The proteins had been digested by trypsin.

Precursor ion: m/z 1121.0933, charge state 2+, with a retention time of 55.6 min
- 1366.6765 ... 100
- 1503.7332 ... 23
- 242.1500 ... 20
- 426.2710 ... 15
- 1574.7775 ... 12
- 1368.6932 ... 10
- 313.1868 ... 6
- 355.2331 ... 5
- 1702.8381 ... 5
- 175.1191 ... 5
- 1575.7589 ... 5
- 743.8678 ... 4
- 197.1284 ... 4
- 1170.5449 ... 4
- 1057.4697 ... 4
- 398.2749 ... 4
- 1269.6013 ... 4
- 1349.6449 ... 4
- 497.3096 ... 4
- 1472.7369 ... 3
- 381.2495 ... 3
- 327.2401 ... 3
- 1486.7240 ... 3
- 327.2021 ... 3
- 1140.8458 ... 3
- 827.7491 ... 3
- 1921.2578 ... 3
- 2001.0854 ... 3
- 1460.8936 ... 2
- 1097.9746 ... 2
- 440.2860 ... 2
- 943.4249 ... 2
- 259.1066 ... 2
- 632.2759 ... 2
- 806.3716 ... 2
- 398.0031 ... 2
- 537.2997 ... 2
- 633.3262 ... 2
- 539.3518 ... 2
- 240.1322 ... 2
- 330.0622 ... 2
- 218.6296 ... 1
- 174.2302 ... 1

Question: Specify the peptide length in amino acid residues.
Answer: 20 residues long.

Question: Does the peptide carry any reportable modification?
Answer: No modifications to list.

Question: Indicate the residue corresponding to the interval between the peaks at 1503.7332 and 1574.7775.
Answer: Measured gap 71.0443 versus residue mass 71.0371: a match to alanine (A).

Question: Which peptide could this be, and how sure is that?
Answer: AAVLALQAHPVLNSFYQNER (prob. 0.99)

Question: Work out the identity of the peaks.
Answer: y1 = 175.1191, internal-PV = 197.1284, b3 = 242.1500, internal-ALQ = 313.1868, internal-VLN = 327.2021, a4 = 327.2401, b4 = 355.2331, a5 = 398.2749, b5 = 426.2710, b6 = 539.3518, y7 = 943.4249, y8 = 1057.4697, y9 = 1170.5449, y11-NH3 = 1349.6449, y11 = 1366.6765, y12-NH3 = 1486.7240, y12 = 1503.7332, y13 = 1574.7775, y14 = 1702.8381

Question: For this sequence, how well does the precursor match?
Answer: Expected m/z 1121.0924; deviation +0.8 ppm.

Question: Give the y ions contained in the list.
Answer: y1, y7, y8, y9, y11, y12, y13 and y14.